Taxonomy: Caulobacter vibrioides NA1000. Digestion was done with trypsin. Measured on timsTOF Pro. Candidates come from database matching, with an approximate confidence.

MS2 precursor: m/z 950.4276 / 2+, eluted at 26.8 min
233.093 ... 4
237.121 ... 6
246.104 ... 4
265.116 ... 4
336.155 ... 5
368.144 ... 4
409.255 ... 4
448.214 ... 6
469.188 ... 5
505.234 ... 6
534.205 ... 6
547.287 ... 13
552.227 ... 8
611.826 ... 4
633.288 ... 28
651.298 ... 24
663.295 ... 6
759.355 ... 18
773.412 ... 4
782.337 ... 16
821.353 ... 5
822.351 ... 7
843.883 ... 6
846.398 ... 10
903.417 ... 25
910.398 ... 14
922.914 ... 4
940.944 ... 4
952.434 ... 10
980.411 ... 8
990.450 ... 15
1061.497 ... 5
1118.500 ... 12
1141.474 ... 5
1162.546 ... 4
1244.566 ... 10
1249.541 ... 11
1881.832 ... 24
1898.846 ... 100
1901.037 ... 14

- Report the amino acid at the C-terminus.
  Arginine, R.

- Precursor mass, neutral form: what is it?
  1898.841 Da, obtained as 2 × (m/z − 1.00728).

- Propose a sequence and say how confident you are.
  TYATDVMGASGSPDVSADR [99%]

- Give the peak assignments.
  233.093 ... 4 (unknown)
237.121 ... 6 (a2)
246.104 ... 4 (unknown)
265.116 ... 4 (b2)
336.155 ... 5 (b3)
368.144 ... 4 (unknown)
409.255 ... 4 (unknown)
448.214 ... 6 (y4)
469.188 ... 5 (unknown)
505.234 ... 6 (unknown)
534.205 ... 6 (unknown)
547.287 ... 13 (y5)
552.227 ... 8 (b5)
611.826 ... 4 (unknown)
633.288 ... 28 (b6-H2O)
651.298 ... 24 (b6)
663.295 ... 6 (unknown)
759.355 ... 18 (y7)
773.412 ... 4 (unknown)
782.337 ... 16 (b7)
821.353 ... 5 (b8-H2O)
822.351 ... 7 (unknown)
843.883 ... 6 (unknown)
846.398 ... 10 (y8)
903.417 ... 25 (y9)
910.398 ... 14 (b9)
922.914 ... 4 (unknown)
940.944 ... 4 (unknown)
952.434 ... 10 (unknown)
980.411 ... 8 (unknown)
990.450 ... 15 (y10)
1061.497 ... 5 (y11)
1118.500 ... 12 (y12)
1141.474 ... 5 (b12)
1162.546 ... 4 (unknown)
1244.566 ... 10 (unknown)
1249.541 ... 11 (y13)
1881.832 ... 24 (unknown)
1898.846 ... 100 (unknown)
1901.037 ... 14 (unknown)